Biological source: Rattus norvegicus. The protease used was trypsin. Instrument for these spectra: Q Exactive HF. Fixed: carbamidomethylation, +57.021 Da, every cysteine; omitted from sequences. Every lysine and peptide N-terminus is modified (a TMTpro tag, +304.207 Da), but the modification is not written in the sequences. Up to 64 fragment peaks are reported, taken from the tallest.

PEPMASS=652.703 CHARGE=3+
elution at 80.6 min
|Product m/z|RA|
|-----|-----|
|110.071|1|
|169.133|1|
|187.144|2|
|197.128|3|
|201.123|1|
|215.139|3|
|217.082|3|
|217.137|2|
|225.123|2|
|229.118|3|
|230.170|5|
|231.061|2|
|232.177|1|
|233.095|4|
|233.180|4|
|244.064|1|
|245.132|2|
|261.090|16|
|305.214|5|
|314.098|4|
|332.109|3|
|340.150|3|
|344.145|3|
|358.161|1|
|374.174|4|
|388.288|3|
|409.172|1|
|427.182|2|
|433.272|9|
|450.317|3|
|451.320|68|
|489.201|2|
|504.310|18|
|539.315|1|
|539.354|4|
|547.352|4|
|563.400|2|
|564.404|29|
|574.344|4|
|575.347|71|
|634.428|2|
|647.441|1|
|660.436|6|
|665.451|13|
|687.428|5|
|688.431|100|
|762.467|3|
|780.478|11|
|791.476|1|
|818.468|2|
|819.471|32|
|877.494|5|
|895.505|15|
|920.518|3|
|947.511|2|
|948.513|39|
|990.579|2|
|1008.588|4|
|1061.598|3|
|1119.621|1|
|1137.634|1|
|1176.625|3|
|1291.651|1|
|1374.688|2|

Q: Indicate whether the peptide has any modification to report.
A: No modification to report.

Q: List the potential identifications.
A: QAAIMELDDTLK (99%)

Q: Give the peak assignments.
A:
mz,ion
187.14,int. TL-CO
197.13,int. TL-H2O
201.12,int. LD-CO
215.14,int. TL
217.08,int. DT
217.14,int. IM-CO
229.12,int. LD
231.06,int. DD
233.10,int. ME-CO
245.13,int. IM
261.09,int. ME
305.21,cleaved tag
314.10,int. DDT-H2O
332.11,int. DDT
340.15,int. ELD-H2O
344.15,int. LDD
358.16,int. ELD
374.17,int. IME
433.27,b1
451.32,y1
489.20,int. MELD
504.31,b2
547.35,a3
564.40,y2
575.35,b3
647.44,y3-H2O
660.44,a4
665.45,y3
688.43,b4
762.47,y4-H2O
780.48,y4
791.48,a5
819.47,b5
877.49,y5-H2O
895.51,y5
920.52,a6
948.51,b6
990.58,y6-H2O
1008.59,y6
1061.60,b7
1119.62,y7-H2O
1137.63,y7
1176.63,b8
1291.65,b9
1374.69,b10-H2O

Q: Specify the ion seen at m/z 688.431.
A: m/z 688.431 is due to b4, that is, the first 4 residues (QAAI), charge 1+.